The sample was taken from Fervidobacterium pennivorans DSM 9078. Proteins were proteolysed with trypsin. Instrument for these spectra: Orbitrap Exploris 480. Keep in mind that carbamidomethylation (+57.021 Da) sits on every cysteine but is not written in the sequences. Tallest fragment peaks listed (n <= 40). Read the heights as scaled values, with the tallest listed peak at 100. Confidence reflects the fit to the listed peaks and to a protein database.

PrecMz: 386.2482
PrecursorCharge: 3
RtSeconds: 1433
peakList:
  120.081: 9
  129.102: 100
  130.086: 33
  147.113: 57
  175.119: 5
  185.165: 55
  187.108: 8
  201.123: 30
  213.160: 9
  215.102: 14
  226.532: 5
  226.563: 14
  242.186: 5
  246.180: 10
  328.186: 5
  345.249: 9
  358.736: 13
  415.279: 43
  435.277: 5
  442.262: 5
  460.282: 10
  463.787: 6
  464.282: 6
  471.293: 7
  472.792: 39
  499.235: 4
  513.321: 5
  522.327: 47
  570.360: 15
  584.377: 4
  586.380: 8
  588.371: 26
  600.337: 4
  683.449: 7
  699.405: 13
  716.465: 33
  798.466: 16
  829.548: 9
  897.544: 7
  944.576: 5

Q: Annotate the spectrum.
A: {"129.102": "y1-H2O", "130.086": "y1-NH3", "147.113": "y1", "185.165": "a2", "187.108": "int(VD-CO)", "213.160": "b2", "215.102": "int(VD)", "242.186": "int(IK)", "246.180": "y2", "328.186": "b3", "345.249": "y3", "358.736": "y6²⁺", "415.279": "y7²⁺", "442.262": "y4-H2O", "463.787": "y8-H2O²⁺", "464.282": "y8-NH3²⁺", "471.293": "int(KKDV)", "472.792": "y8²⁺", "513.321": "y9-H2O²⁺", "522.327": "y9²⁺", "570.360": "y5-H2O", "588.371": "y5", "716.465": "y6", "829.548": "y7", "944.576": "y8"}

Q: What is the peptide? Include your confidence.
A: {"IVDIKKDVVK": "99%"}

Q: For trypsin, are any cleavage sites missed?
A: 2 (after K5 and K6).

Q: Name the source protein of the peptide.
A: Protein translocase subunit yajC (Ferpe_1761, H9UE71), residues 79 to 88.

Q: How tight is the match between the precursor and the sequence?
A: We calculate m/z 386.2482, so the error is +0.1 ppm.

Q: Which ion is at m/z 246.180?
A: m/z 246.180: y2, the last 2 residues (VK), charge 1+.